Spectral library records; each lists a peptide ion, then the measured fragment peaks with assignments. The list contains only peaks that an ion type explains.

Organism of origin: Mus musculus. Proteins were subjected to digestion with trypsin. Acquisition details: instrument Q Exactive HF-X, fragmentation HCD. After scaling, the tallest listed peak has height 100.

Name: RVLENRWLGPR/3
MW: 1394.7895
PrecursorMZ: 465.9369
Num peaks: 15
102.0549 10 immonium E
112.0869 11 immonium R-NH3
120.0809 100 b2-NH3 2+
159.0913 11 immonium W
175.1189 55 y1
329.1924 11 y3
384.7302 9 b6 2+
442.2753 15 y4
449.7536 46 y7 2+
460.2605 33 precursor-NH3 3+
498.3018 18 b4
562.8214 21 b9 2+
570.8153 13 y9 2+
620.3489 25 y10 2+
628.3566 16 y5
Probability correct: 0.99

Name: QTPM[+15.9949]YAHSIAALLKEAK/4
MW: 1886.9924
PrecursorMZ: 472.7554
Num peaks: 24
130.0866 22 y1-NH3
136.0757 100 immonium Y
147.1127 39 y1
201.1232 15 y2-NH3
213.0863 7 b2-NH3
218.1507 18 y2
256.1663 7 IAA internal
329.1811 12 y3-H2O
347.1920 9 y3
415.4776 9 y15 4+
457.6936 8 b8-H2O 2+
468.2558 11 precursor-H2O 4+
475.2886 18 y4
522.3265 6 y10 2+
549.7557 9 b10-H2O 2+
550.2582 18 b10-NH3 2+
585.2734 12 b11-H2O 2+
588.3659 16 y5
590.8538 6 y11 2+
626.3787 6 y12 2+
762.4080 16 b14-H2O 2+
772.4910 7 y7
781.4258 8 y14 2+
843.5225 16 y8
Probability correct: 0.99

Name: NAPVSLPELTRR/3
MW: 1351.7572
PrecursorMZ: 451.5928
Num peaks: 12
158.0923 50 a2
175.1196 28 y1
186.0874 11 b2
284.1611 14 PVS internal
377.7143 12 y6-NH3 2+
386.2267 32 y6 2+
442.7690 7 y7 2+
486.2845 87 y8 2+
535.8199 67 y9 2+
584.3472 100 y10 2+
754.4169 15 y6-NH3
771.4418 11 y6
Probability correct: 0.99

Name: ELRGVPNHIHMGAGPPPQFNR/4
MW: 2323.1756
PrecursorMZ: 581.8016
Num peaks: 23
175.1191 5 y1
215.1387 3 a2
311.1721 4 VPN internal
379.7004 6 y6 2+
428.2196 3 y7 2+
436.2262 6 y3
447.8971 4 b12 3+
471.5807 9 b13 3+
490.5844 17 b14 3+
555.3226 4 b5
564.2830 13 y4
577.3125 19 b10 2+
642.8358 4 b11 2+
661.3405 64 y5
671.3400 10 b12 2+
679.3598 5 b19 3+
706.8640 8 b13 2+
726.3586 6 b14-H2O 2+
726.8643 7 b14-NH3 2+
735.3735 100 b14 2+
749.4021 5 b7-NH3
758.3968 46 y6
1016.5561 9 b9
Probability correct: 0.99